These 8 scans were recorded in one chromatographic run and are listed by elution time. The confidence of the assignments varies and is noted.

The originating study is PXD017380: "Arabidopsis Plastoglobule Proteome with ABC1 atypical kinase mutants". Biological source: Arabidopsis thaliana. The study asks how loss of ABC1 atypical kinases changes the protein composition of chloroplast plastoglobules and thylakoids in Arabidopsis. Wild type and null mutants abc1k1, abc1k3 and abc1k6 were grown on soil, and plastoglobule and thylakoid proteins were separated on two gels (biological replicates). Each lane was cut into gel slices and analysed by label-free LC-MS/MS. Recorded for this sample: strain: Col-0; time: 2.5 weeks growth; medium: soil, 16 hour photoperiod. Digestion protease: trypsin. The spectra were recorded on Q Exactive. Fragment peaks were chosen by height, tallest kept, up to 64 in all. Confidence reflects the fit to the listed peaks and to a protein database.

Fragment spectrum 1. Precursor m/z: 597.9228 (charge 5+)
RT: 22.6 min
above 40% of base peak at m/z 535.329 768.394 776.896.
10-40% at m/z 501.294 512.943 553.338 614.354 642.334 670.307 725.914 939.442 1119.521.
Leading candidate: EVKPVPTKPVTQEPTAPKEDEAP(+15.99)PKEK
Posterior probability: 20%
Lower-ranked matches: EVKPVPTKPVTQEPTAPKEDEAPP(+15.99)KEK - 20%; something unlisted - 60%
The peaks do not settle the modification site.
Measured neutral mass: 2984.578 Da
Identified fragments for the leading candidate: y(4) at 501.29 | b(5)-H2O at 535.33 | b(5) at 553.34 | y(5) at 614.35 | y(11)^2 at 642.33 | int. PKEDEA at 670.31 | y(14)-NH3^2 at 768.39 | y(14)^2 at 776.90

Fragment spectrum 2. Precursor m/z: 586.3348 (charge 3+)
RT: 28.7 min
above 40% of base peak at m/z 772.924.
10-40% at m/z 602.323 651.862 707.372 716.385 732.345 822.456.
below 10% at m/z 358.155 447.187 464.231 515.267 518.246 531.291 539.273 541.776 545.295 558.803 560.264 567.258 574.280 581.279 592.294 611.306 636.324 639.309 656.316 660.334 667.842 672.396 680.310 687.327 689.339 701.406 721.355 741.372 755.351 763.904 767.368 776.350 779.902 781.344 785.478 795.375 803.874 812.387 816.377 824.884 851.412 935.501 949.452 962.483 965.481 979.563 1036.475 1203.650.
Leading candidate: LVLEVSHH(+57.02)LGQNVVR
Posterior probability: 65%
Lower-ranked matches: LVLEVSH(+57.02)HLGQNVVR - 10%; something unlisted - 25%
The peaks do not settle the modification site.
Measured neutral mass: 1755.983 Da
Identified fragments for the leading candidate: y(9)^2 at 558.80 | y(10)^2 at 602.32 | y(11)^2 at 651.86 | y(6) at 672.40 | y(12)-H2O^2 at 707.37 | y(12)^2 at 716.39 | y(13)-H2O^2 at 763.90 | y(13)^2 at 772.92 | y(7) at 785.48 | y(14)^2 at 822.46 | y(8) at 979.56 | y(10) at 1203.65

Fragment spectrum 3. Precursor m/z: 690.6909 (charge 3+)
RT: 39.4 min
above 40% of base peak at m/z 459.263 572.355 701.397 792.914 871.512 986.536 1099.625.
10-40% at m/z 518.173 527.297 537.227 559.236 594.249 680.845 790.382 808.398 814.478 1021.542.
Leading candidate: TIYTGTNGYLDGLEIGQVR
Posterior probability: 90%
Mass error: +3.8 ppm
Bonds covered: 8 of 18
Measured neutral mass: 2069.051 Da
Residues whose order the peaks leave open: T1-G8, G16-R19
Identified fragments: y(4) at 459.26 | y(5) at 572.36 | y(6) at 701.40 | b(8)-H2O at 790.38 | b(8) at 808.40 | y(7) at 814.48 | y(8) at 871.51 | y(9) at 986.54 | y(10) at 1099.63

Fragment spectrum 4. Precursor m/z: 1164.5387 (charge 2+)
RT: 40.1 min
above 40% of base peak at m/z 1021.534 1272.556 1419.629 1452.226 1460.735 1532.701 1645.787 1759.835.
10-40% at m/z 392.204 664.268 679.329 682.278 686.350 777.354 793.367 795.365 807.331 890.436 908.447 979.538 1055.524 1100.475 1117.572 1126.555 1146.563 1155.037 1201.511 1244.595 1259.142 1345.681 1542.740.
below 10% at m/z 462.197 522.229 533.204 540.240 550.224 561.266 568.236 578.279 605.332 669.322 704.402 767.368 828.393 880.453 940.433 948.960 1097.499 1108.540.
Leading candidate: EEATHNLLFATC(+57.02)FNTWGGMK as its M+1 isotope
Posterior probability: 99%
Bonds covered: 13 of 19
Measured neutral mass: 2327.063 Da (M+1 peak)
Residues whose order the peaks leave open: E1-T4, G17-K20
Identified fragments: y(4) at 392.20 | a(5) at 540.24 | b(5)-H2O at 550.22 | b(5) at 568.24 | y(5) at 578.28 | b(6)-H2O at 664.27 | y(6) at 679.33 | b(6) at 682.28 | a(7) at 767.37 | b(7)-H2O at 777.35 | y(7) at 793.37 | b(7) at 795.37 | a(8) at 880.45 | b(8)-H2O at 890.44 | b(8) at 908.45 | y(8) at 940.43 | y(16)^2 at 948.96 | b(9) at 1055.52 | y(9) at 1100.48 | b(10)-H2O at 1108.54 | b(10) at 1126.56 | parent-H2O^2 at 1155.04 | y(10) at 1201.51 | y(11) at 1272.56 | y(12) at 1419.63 | y(13) at 1532.70 | y(14) at 1645.79 | y(15) at 1759.84

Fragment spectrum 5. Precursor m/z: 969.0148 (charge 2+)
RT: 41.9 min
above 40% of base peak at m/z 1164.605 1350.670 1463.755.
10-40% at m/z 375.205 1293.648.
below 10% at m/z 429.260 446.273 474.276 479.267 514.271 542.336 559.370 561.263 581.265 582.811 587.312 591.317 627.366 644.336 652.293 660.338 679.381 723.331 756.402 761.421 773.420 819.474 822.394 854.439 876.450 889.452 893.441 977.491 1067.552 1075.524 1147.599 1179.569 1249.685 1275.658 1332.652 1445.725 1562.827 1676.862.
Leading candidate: IFNVLGEPVD(-18.01)NLGPVDTR
Posterior probability: 85%
Lower-ranked matches: something unlisted - 15%
Mass error: +5.0 ppm
Bonds covered: 9 of 17
Measured neutral mass: 1936.015 Da
Residues whose order the peaks leave open: I1-F2, V9-L12, P14-R18
Identified fragments: b(3) at 375.21 | b(4) at 474.28 | y(11)^2 at 582.81 | y(5) at 587.31 | y(6) at 644.34 | b(7)-NH3 at 756.40 | b(7) at 773.42 | y(8)-NH3 at 854.44 | y(10) at 1067.55 | y(11) at 1164.61 | y(12) at 1293.65 | y(13)-H2O at 1332.65 | y(13) at 1350.67 | y(14)-H2O at 1445.73 | y(14) at 1463.76 | y(15) at 1562.83 | y(16) at 1676.86

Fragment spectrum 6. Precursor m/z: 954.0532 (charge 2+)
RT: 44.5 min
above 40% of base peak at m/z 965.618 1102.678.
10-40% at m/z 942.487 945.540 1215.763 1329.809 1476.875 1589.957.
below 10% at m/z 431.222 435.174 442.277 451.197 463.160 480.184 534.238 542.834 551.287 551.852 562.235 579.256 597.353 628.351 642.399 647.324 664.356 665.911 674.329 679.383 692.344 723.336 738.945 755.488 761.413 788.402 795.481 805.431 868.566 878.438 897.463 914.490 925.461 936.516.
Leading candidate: W(+31.99)VLFNLHPLLSIGLPR
Posterior probability: 90%
Mass error: +4.7 ppm
Bonds covered: 10 of 15
Measured neutral mass: 1906.092 Da
Residues whose order the peaks leave open: W1-V2, S11-I12, G13-R16
Identified fragments: y(4) at 442.28 | y(10)-H2O^2 at 542.83 | y(6) at 642.40 | b(5)-H2O at 674.33 | b(5) at 692.34 | y(13)^2 at 738.95 | y(7) at 755.49 | b(6)-NH3 at 788.40 | y(14)^2 at 795.48 | b(6) at 805.43 | y(8) at 868.57 | a(7) at 914.49 | b(7)-NH3 at 925.46 | b(7) at 942.49 | parent-NH3^2 at 945.54 | y(9) at 965.62 | y(10) at 1102.68 | y(11) at 1215.76 | y(12) at 1329.81 | y(13) at 1476.88 | y(14) at 1589.96

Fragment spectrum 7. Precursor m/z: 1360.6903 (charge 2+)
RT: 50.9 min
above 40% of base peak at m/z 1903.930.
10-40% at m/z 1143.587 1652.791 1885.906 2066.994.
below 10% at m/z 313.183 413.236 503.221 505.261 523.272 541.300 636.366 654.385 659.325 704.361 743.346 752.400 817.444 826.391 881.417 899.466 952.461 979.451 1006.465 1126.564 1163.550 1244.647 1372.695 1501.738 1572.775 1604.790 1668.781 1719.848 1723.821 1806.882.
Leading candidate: DLLAQLYPSFAEGATPFFTLNW(+3.99)SK
Posterior probability: 85%
Lower-ranked matches: something unlisted - 15%
Mass error: +4.7 ppm
Bonds covered: 12 of 23
Measured neutral mass: 2719.366 Da
Residues whose order the peaks leave open: D1-Q5, G13-A14, P16-F17, T19-K24
Identified fragments: b(5) at 541.30 | b(6) at 654.39 | y(6) at 752.40 | b(7) at 817.44 | y(7) at 899.47 | y(17)^2 at 952.46 | y(9)-NH3 at 1126.56 | y(9) at 1143.59 | y(10) at 1244.65 | y(12) at 1372.70 | y(13) at 1501.74 | y(14) at 1572.78 | y(15) at 1719.85 | y(16) at 1806.88 | y(17)-H2O at 1885.91 | y(17) at 1903.93 | y(18) at 2066.99

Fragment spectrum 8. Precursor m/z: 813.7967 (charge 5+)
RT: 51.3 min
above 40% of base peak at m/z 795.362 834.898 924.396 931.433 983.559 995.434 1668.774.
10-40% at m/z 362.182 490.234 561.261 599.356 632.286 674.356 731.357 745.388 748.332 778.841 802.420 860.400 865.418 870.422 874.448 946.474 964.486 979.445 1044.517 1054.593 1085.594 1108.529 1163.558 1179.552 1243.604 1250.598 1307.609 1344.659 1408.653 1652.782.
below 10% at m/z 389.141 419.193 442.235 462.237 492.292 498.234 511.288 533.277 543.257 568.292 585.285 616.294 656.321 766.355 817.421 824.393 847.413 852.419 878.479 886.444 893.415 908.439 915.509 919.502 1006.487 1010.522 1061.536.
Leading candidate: GAMEYTIVVAETADSPATLQYLAPYTGAALAEYFM(+15.99)YR as its M+1 isotope
Posterior probability: 90%
Bonds covered: 14 of 36
Measured neutral mass: 4063.947 Da (M+1 peak)
Residues whose order the peaks leave open: G1-I7, A10-L22, P24-Y25, F34-R37
Identified fragments: int. PYTG at 419.19 | int. PYTGA at 490.23 | int. PATLQ at 511.29 | y(4)-CH4SO at 568.29 | y(4) at 632.29 | int. PATLQY at 674.36 | y(5)-CH4SO at 731.36 | b(7)-H2O at 748.33 | b(7) at 766.36 | y(5) at 795.36 | y(14)^2 at 834.90 | b(8)-H2O at 847.41 | y(6)-CH4SO at 860.40 | b(8) at 865.42 | y(15)^2 at 870.42 | y(6) at 924.40 | y(7)-CH4SO at 931.43 | b(9)-H2O at 946.47 | b(9) at 964.49 | y(7) at 995.43 | y(8)-CH4SO at 1044.52 | y(8) at 1108.53 | y(9) at 1179.55 | y(10) at 1250.60 | y(11) at 1307.61 | y(12)-CH4SO at 1344.66 | y(12) at 1408.65 | y(14) at 1668.77